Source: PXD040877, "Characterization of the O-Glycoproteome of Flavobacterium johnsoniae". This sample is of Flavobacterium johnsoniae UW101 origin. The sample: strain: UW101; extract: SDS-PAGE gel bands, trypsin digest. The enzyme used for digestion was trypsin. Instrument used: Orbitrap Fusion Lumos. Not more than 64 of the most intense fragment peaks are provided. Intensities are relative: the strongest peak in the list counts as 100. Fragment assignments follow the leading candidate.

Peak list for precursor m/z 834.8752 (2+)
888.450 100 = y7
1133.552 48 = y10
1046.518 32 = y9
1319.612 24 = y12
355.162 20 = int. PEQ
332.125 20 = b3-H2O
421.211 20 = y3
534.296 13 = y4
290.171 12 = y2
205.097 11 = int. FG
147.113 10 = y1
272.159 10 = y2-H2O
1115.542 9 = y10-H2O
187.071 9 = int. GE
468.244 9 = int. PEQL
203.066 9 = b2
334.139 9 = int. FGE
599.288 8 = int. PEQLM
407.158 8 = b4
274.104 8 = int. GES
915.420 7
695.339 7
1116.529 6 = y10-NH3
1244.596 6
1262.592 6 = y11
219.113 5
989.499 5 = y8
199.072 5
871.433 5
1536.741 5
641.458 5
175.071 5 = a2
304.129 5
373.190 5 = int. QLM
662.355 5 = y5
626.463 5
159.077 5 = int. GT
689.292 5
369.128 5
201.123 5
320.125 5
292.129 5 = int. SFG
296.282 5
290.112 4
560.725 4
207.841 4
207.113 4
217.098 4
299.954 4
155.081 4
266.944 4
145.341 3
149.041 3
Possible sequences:
1. DSFGESGTPEQLME[Methyl]K [90%]
Modified residues: methylation on E14
Formula: C70H109N17O28S
Calculated mass: 1667.7349 Da
From protein: Transketolase, central region (Fjoh_0049, A5FNX8)
Residues: 284-298
Taxon: Flavobacterium johnsoniae
Order not fixed by the main ion series: D1-S2, P9-E10